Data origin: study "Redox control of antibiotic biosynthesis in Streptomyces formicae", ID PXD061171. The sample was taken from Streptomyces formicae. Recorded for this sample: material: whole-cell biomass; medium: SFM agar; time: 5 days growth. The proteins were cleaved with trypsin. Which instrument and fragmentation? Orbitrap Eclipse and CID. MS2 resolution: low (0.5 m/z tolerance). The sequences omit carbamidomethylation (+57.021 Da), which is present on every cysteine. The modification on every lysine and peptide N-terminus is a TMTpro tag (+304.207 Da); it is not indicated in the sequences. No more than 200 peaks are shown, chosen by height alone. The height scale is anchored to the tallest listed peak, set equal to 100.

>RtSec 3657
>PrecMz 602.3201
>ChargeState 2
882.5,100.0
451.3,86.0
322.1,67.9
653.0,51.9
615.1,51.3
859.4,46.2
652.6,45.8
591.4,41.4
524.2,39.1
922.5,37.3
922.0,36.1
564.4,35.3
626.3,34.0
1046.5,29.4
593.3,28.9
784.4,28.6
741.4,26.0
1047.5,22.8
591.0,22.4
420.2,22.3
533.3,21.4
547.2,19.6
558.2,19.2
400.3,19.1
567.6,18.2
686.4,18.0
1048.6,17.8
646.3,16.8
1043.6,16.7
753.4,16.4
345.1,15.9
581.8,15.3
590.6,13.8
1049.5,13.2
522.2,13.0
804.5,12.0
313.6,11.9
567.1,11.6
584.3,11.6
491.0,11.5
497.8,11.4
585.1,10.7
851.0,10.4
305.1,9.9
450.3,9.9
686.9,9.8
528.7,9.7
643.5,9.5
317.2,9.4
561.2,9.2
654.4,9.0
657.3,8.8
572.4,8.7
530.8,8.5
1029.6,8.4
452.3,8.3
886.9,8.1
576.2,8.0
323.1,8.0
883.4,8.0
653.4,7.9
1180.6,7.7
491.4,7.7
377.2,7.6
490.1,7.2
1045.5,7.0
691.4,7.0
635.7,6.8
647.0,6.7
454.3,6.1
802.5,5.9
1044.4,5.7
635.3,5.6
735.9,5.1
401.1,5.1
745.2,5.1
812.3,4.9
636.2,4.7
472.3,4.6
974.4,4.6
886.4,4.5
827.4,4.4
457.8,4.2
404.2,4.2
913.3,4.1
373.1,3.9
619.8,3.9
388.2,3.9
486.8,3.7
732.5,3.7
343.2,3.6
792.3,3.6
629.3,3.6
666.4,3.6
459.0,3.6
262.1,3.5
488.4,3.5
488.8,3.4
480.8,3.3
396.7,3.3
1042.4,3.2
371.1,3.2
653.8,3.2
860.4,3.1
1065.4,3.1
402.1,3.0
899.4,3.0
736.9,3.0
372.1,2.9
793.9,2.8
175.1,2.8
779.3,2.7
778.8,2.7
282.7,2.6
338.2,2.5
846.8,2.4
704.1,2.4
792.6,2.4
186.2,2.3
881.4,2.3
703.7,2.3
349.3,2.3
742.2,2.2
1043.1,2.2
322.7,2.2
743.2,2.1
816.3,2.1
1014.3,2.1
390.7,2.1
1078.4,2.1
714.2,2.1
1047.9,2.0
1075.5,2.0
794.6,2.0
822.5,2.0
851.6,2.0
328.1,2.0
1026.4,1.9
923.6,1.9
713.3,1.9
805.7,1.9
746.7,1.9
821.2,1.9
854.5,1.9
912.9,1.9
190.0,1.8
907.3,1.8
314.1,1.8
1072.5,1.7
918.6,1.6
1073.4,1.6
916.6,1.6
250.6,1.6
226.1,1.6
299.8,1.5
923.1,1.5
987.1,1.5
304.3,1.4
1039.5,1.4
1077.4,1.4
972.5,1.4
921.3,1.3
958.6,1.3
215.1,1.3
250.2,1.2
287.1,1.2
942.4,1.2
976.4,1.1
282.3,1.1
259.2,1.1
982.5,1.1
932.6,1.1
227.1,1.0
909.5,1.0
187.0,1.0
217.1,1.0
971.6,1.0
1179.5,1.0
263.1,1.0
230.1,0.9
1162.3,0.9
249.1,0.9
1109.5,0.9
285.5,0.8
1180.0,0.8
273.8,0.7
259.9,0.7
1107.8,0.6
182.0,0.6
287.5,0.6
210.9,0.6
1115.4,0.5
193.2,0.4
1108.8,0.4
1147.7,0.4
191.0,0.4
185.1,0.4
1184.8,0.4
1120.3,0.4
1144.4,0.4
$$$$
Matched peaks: y1 = 175.1 | y2 = 322.1 | y3 = 451.3 | y6 = 784.4 | b1 = 420.2 | b2 = 491.4 | b3 = 654.4 | b4 = 753.4 | b5 = 882.5 | b6 = 1029.6 | y4-NH3 = 533.3 | a3 = 626.3 | p-H2O 2+ = 593.3 | y3 isotope = 452.3 | b5 isotope = 883.4
Sequence: DAYVEFR (confidence 0.99)
Chemical formula: C49[13C]7H83N11[15N]2O16 | Error: +0.0 ppm | Explained intensity: 26% | Taxon: Streptomyces formicae